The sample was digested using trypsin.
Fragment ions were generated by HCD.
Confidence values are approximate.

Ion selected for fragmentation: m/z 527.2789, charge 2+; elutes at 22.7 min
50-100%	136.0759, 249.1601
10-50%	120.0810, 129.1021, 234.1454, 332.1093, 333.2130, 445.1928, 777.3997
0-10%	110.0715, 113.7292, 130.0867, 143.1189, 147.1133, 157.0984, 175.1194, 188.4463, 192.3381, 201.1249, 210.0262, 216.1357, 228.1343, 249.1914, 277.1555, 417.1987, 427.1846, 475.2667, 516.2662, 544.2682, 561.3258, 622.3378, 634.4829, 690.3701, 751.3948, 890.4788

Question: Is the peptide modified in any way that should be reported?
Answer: No, there is none to report.

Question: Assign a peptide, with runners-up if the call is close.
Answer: YLSEDIVSK
Match probability: 99%

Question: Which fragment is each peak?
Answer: y1 +K at 147.1133, y2 +S at 234.1454, y3 +V at 333.2130, y5 +DI at 561.3258, y6 +E at 690.3701, y7 +S at 777.3997, y8 +L at 890.4788, b2 +YL at 277.1555, y1-H2O at 129.1021, y1-NH3 at 130.0867, y2-H2O at 216.1357, a2 at 249.1601, int LS at 201.1249, int SED at 332.1093, int LSED at 445.1928, imm. Y at 136.0759

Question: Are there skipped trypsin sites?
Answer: No site was missed.

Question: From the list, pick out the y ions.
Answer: y1, y2, y3, y5, y6, y7 and y8.

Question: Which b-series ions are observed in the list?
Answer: b2.

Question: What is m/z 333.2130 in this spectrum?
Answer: m/z 333.2130 is due to y3, that is, the last 3 residues (VSK), charge 1+.